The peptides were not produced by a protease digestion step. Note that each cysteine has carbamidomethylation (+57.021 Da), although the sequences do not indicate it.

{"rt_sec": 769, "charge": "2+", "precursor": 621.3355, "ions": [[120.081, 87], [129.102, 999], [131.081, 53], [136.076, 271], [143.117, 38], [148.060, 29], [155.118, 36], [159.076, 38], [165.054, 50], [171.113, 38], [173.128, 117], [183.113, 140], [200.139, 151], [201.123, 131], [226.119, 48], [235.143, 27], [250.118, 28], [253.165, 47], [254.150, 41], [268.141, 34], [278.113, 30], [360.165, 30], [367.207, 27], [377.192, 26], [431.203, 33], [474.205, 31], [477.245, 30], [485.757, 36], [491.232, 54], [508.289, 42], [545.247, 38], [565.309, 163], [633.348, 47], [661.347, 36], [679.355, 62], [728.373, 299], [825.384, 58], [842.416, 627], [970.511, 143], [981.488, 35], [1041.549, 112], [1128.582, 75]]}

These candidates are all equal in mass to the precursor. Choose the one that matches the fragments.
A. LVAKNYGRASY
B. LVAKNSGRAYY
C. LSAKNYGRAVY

C, LSAKNYGRAVY. Series b and y, matched ions: 1 for A, 1 for B and 9 for C.

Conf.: 99%
Fragment matches: 508.289 y4; 565.309 y5; 728.373 y6; 842.416 y7; 970.511 y8; 485.757 y8^2; 1041.549 y9; 1128.582 y10; 201.123 b2; 825.384 y7-NH3; 477.245 y8-NH3^2; 183.113 b2-H2O; 254.150 b3-H2O; 173.128 a2; 131.081 internal SA-CO; 143.117 internal AV-CO; 159.076 internal SA; 171.113 internal AV; 200.139 internal AK; 250.118 internal NY-CO; 278.113 internal NY; 377.192 internal YGR; 136.076 immonium Y